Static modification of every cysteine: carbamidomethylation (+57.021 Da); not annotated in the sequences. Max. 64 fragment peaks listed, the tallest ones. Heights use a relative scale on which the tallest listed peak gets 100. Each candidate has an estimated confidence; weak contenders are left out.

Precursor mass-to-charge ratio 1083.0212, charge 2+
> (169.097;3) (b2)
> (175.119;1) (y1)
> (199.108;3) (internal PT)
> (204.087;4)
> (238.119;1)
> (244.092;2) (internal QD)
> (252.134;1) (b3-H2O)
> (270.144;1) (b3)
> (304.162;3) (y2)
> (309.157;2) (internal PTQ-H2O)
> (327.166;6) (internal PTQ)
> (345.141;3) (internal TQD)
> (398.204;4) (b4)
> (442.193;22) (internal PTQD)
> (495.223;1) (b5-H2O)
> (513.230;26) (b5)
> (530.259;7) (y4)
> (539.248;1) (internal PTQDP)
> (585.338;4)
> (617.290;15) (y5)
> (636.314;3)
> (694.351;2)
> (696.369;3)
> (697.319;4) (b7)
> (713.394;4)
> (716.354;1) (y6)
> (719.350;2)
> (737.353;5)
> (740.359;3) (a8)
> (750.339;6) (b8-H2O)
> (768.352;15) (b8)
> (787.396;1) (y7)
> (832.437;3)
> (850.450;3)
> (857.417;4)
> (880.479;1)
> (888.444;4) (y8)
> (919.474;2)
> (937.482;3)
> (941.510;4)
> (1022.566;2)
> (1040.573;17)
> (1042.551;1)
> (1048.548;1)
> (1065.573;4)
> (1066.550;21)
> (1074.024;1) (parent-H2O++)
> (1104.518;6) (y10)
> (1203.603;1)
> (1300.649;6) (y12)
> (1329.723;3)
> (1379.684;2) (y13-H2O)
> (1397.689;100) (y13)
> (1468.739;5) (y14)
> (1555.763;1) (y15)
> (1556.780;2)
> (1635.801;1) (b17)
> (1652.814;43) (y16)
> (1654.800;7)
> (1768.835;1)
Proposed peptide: APTQDPSAPPVSETAVSPEER
How sure: firm, 99%
Molecular formula: C91H145N25O36; Monoisotopic mass: 2164.0284 Da; Bond coverage: 16 of 20; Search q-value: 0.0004; Protein: Uncharacterized protein (NEMVEDRAFT_v1g248893, A7TCV6); Position in protein: 118-138; Taxon: Nematostella vectensis; Measured neutral mass: 2164.028 Da

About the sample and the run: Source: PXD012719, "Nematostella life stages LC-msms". The sample was sourced from Nematostella vectensis. Proteins were proteolysed with trypsin. The data come from Q Exactive. The software merged each recognised isotope cluster into one peak at charge 1.